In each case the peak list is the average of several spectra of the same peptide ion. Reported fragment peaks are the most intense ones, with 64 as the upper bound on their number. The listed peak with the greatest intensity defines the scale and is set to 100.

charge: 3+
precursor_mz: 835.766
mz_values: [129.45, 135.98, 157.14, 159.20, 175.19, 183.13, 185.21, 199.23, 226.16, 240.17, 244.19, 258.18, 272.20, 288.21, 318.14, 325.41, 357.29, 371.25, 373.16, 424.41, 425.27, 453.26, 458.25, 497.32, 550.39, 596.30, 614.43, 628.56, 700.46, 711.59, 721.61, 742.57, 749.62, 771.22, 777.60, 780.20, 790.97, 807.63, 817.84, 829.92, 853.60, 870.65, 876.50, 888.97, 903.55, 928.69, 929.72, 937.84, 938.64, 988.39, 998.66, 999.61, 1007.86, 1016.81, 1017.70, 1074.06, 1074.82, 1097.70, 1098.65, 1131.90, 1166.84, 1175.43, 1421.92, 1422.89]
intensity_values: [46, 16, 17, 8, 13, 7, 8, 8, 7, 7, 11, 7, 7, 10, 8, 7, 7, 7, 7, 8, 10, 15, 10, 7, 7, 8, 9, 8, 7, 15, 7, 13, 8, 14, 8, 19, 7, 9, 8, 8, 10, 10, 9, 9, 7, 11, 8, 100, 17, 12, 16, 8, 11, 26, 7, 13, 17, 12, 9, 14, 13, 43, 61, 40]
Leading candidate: GVSDDGTPAFHPQVVQQNGLAVLR
Estimated confidence: 0.99
Not ruled out: nothing close
Theoretical neutral mass: 2504.2772 Da
Assignments: b2+ 157.14; y1+ 175.19; b3-H2O+ 226.16; b3+ 244.19; y2+ 288.21; y4+ 458.25; y6+ 628.56; y13++ 711.59; y7+ 742.57; y14++ 780.20; precursor-H2O+++ 829.92; y15++ or y8-NH3+ 853.60; y8+ 870.65; y16++ 888.97; y17++ 937.84; y18++ 988.39; y9+ 998.66; y9+ 13C 999.61; y19-H2O++ 1007.86; y19++ 1016.81; y20++ 1074.06; y10+ 1097.70; y10+ 13C 1098.65; y21++ 1131.90; y22++ 1175.43; y13+ 1421.92; y13+ 13C 1422.89

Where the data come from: The sample derives from Zea mays. Frag. method: HCD. Fragment m/z values are accurate only to about 0.5.